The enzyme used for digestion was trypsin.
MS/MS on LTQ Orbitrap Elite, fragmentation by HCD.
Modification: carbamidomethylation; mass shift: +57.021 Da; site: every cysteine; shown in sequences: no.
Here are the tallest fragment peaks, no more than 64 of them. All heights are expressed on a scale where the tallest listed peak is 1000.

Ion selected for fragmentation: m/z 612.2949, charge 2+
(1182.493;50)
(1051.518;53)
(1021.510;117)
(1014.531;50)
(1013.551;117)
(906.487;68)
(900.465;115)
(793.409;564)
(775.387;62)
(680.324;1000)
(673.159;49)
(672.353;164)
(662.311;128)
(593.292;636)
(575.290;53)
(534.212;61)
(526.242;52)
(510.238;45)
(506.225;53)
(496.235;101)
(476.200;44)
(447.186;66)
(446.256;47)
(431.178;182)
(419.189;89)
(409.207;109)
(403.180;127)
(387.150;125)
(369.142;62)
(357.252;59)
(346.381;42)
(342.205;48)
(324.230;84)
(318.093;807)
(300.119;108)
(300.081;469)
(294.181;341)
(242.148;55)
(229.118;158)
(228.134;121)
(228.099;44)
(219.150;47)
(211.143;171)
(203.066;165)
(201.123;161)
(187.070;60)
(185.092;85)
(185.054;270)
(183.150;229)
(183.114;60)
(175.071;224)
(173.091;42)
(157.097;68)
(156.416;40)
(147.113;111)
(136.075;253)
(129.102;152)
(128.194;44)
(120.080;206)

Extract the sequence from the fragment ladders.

The precursor at m/z 612.2949 with charge 2+ has a neutral mass of 1222.575 Da.

We read the y series from the C-terminus, starting from water plus a proton (19.018):
y1 147.113: +128.095 = K
y2 294.181: +147.068 = F
y3 409.207: +115.026 = D
y4 496.235: +87.028 = S
y5 593.292: +97.057 = P
y6 680.324: +87.032 = S
y7 793.409: +113.085 = L/I
y8 906.487: +113.078 = L/I
y9 1021.510: +115.023 = D
Whole peptide (MH+) minus the last y ion: 202.07 = a gap (could be A + M, or D + S, in either order)

The b series goes from the N-terminus, and its starting value is a proton (1.007):
b2 203.066: +202.059 = a gap (could be A + M, or D + S, in either order)
b3 318.093: +115.027 = D
b4 431.178: +113.085 = L/I

Together the steps give <gap 202.059>DLLSPSDFK, with each open stretch written as its mass. Each L may be isoleucine.

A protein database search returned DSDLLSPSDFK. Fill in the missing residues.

202.059: DS, 202.059 by calculation
Total: 1222.572 Da calculated, 1222.575 Da from the precursor.

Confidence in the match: 99%
What each peak is: 120.080 [Imm-F], 129.102 [y1-H2O], 147.113 [y1], 157.097 [int SP-CO], 175.071 [a2], 183.114 [int LS-H2O], 185.054 [b2-H2O], 185.092 [int SP], 201.123 [int LS], 203.066 [b2], 229.118 [int DL], 294.181 [y2], 300.081 [b3-H2O], 300.119 [int PSD], 318.093 [b3], 342.205 [int DLL], 387.150 [int SPSD], 403.180 [a4], 409.207 [y3], 431.178 [b4], 447.186 [int PSDF], 496.235 [y4], 593.292 [y5], 662.311 [y6-H2O], 680.324 [y6], 793.409 [y7], 906.487 [y8], 1021.510 [y9]